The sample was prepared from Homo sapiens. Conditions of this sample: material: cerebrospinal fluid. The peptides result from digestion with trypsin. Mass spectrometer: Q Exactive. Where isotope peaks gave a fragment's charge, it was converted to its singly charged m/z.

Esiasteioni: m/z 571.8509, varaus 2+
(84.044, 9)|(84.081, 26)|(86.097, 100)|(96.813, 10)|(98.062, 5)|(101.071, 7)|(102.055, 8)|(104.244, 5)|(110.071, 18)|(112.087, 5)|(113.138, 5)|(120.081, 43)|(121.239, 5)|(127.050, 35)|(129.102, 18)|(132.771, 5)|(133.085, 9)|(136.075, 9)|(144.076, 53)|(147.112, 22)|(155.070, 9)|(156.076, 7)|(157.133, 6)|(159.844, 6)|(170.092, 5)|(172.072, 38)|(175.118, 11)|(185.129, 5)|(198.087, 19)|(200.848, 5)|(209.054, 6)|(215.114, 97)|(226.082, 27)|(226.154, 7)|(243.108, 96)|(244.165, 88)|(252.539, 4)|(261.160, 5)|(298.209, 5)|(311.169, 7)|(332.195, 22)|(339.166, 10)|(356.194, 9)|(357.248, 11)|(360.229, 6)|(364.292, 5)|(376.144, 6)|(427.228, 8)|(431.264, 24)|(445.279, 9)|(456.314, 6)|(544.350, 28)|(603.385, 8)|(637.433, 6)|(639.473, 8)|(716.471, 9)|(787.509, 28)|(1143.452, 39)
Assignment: (cam)-NALALFVLPK
Posterior probability: 80%
Peak annotations: 84.081 (imm K-NH3), 86.097 (imm L/I), 120.081 (imm F), 129.102 (y1-H2O), 144.076 (a1), 147.112 (y1), 157.133 (internal AL-CO), 172.072 (b1), 185.129 (internal AL), 215.114 (a2), 226.082 (b2-NH3), 226.154 (y2-H2O), 243.108 (b2), 244.165 (y2), 261.160 (internal LF), 298.209 (internal LAL), 332.195 (internal ALF), 339.166 (b3-NH3), 356.194 (b3), 357.248 (y3), 360.229 (internal LFV), 427.228 (b4), 431.264 (internal ALFV), 445.279 (internal LALF), 456.314 (y4), 603.385 (y5), 716.471 (y6), 787.509 (y7)